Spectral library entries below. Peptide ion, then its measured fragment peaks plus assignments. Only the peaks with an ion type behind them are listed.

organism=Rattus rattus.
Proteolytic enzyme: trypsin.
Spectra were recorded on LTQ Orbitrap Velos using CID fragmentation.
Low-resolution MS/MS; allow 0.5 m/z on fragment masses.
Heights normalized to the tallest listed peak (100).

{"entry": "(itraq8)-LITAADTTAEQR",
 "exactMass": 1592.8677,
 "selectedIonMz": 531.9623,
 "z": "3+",
 "Mz": [503.27, 572.94, 418.34, 537.38, 432.29, 496.01, 703.53, 604.34, 632.45, 614.43, 303.15, 820.43, 704.43, 472.77, 774.54, 504.27, 401.67, 646.54, 891.48, 889.57, 546.36, 481.80, 633.43, 419.35, 316.88],
 "intensity": [100.00, 86.87, 71.09, 62.65, 59.23, 56.79, 50.54, 47.71, 35.96, 33.64, 30.13, 29.15, 29.05, 26.25, 19.69, 19.42, 19.03, 17.65, 17.43, 15.67, 14.66, 12.84, 12.67, 12.60, 12.09],
 "ion": ["y(4)", "b(9)-H2O(2+)", "b(1)", "b(8)-H2O(2+)", "y(3)", "b(7)(2+)", "b(4)", "y(5)", "b(3)", "b(3)-H2O", "y(2)", "y(7)", "b(4) M+1", "y(9)-H2O(2+)", "b(5)", "y(4) M+1", "y(7)-H2O(2+)", "b(10)(2+)", "y(8)", "b(6)", "b(8)(2+)", "y(9)(2+)", "b(3) M+1", "b(1) M+1", "b(3)(2+)"]}
Certainty: 99%

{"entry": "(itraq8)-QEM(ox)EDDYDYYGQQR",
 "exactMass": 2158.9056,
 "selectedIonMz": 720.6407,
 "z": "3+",
 "Mz": [488.34, 651.32, 489.32, 431.35, 1346.70, 433.39, 1231.56, 1068.64, 814.53, 471.31, 1069.78, 755.45, 661.72],
 "intensity": [100.00, 62.94, 27.61, 18.73, 14.94, 14.47, 13.90, 13.09, 11.92, 9.66, 8.22, 7.46, 5.53],
 "ion": ["y(4)", "y(5)", "y(4) M+1", "y(3)", "b(8)", "b(1)", "b(7)", "b(6)", "y(6)", "y(4)-NH3", "b(6) M+1", "b(9)(2+)", "y(10)(2+)"]}
Certainty: 99%

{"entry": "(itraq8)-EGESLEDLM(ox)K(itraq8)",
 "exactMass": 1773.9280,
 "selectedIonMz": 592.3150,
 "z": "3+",
 "Mz": [451.40, 598.40, 1064.54, 663.08, 534.40, 820.53, 533.02, 434.34, 620.35, 949.52, 1065.52, 599.38, 826.54, 707.41, 452.41, 689.41, 299.86, 356.40, 1177.57, 711.49, 654.00, 821.50, 401.86, 475.19, 950.53, 413.78, 802.52, 523.69, 955.56],
 "intensity": [100.00, 80.18, 46.22, 31.86, 30.18, 28.12, 25.83, 22.69, 21.33, 18.46, 18.38, 17.86, 15.72, 15.03, 14.82, 14.18, 13.54, 12.52, 10.77, 9.86, 9.63, 9.54, 9.24, 6.94, 6.90, 6.79, 6.42, 5.59, 5.56],
 "ion": ["y(1)", "y(2)", "b(7)", "b(9)(2+)", "y(6)(2+)", "b(5)", "b(7)(2+)", "b(1)", "b(3)", "b(6)", "b(7) M+1", "y(2) M+1", "y(4)", "b(4)", "y(1) M+1", "b(4)-H2O", "y(2)(2+)", "y(3)(2+)", "b(8)", "y(3)", "b(9)-H2O(2+)", "b(5) M+1", "b(5)-H2O(2+)", "b(6)(2+)", "b(6) M+1", "y(4)(2+)", "b(5)-H2O", "b(7)-H2O(2+)", "y(5)"]}
Certainty: 99%

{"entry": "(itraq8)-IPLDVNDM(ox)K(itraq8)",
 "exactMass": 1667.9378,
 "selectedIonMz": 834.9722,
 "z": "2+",
 "Mz": [1251.66, 418.36, 1252.63, 1071.68, 598.39, 743.55, 926.56, 390.38, 419.32, 1072.66, 927.56, 626.42, 1041.59, 1234.67, 1233.65, 744.57, 628.45, 599.43],
 "intensity": [100.00, 70.26, 50.63, 12.99, 12.23, 11.41, 11.00, 10.34, 7.94, 5.79, 4.40, 4.16, 4.11, 3.73, 3.45, 3.44, 2.35, 2.32],
 "ion": ["y(8)", "b(1)", "y(8) M+1", "b(7)", "y(2)", "b(4)", "y(5)", "a(1)", "b(1) M+1", "b(7) M+1", "y(5) M+1", "y(8)(2+)", "y(6)", "y(8)-NH3", "y(8)-H2O", "b(4) M+1", "b(3)", "y(2) M+1"]}
Certainty: 98%

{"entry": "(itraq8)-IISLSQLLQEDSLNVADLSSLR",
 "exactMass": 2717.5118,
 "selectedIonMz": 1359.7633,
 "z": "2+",
 "Mz": [1174.70, 1659.77, 1544.83, 575.35, 1059.72, 1660.78, 1175.69, 1546.77, 1418.74, 1545.82, 1172.80, 946.61, 1289.63, 1529.72, 418.32, 1772.85, 974.60, 1988.94, 1987.89, 1300.82, 531.33, 1419.72, 1547.72, 761.49, 713.50, 1060.72, 1173.92, 928.65, 1773.91, 1530.73, 1959.15, 1290.62, 1429.86, 975.72, 1958.03, 600.49, 1528.72, 947.77, 1884.02],
 "intensity": [100.00, 64.53, 61.84, 56.98, 54.46, 51.72, 47.13, 43.93, 42.05, 41.78, 39.11, 38.43, 36.82, 36.35, 33.06, 32.55, 31.38, 30.94, 29.39, 29.24, 28.78, 27.74, 26.72, 26.28, 24.93, 24.43, 23.14, 22.86, 22.84, 22.64, 21.88, 21.15, 19.71, 16.96, 16.73, 15.68, 15.43, 15.33, 13.90],
 "ion": ["y(11)", "y(15)", "b(11)", "y(5)", "b(7)", "y(15) M+1", "y(11) M+1", "y(14)", "y(13)", "b(11) M+1", "b(8)", "b(6)", "y(12)", "y(14)-NH3", "b(1)", "y(16)", "y(9)", "y(18) M+1", "y(18)", "b(9)", "b(2)", "y(13) M+1", "y(14) M+1", "y(7)", "b(4)-H2O", "b(7) M+1", "b(8) M+1", "b(6)-H2O", "y(16) M+1", "y(14)-NH3 M+1", "b(15) M+1", "y(12) M+1", "b(10)", "y(9) M+1", "b(15)", "b(3)-H2O", "y(14)-H2O", "b(6) M+1", "y(17)-NH3"]}
Certainty: 99%